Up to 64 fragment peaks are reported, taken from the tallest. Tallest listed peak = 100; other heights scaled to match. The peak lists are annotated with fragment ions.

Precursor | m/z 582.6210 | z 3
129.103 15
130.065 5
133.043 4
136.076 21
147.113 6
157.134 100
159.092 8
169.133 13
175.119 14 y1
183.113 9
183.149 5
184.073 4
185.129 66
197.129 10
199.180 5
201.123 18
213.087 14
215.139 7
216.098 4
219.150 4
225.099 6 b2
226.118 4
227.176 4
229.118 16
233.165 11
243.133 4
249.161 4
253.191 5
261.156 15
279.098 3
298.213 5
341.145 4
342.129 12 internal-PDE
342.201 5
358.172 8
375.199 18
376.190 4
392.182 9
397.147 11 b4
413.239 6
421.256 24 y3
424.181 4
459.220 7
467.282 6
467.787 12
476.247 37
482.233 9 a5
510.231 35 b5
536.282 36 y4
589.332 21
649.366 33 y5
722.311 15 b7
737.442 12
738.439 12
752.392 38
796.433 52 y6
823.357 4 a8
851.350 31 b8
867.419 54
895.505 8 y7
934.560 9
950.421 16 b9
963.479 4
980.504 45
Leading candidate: HSGDLPDEVFLDFVR [99%]
PTMs: none
Elemental formula: C79H116N20O25
Calculated monoisotopic mass: 1744.8420 Da
Error: -0.5 ppm
Share of listed intensity explained: 30%
Species: Nematostella vectensis
Observed mass: 1744.841 Da

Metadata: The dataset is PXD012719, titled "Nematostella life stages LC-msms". The sample was obtained from Nematostella vectensis. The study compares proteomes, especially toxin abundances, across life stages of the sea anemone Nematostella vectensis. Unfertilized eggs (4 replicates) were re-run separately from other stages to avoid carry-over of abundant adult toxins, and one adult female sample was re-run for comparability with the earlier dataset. Digested with trypsin. MS/MS on Q Exactive, fragmentation by HCD.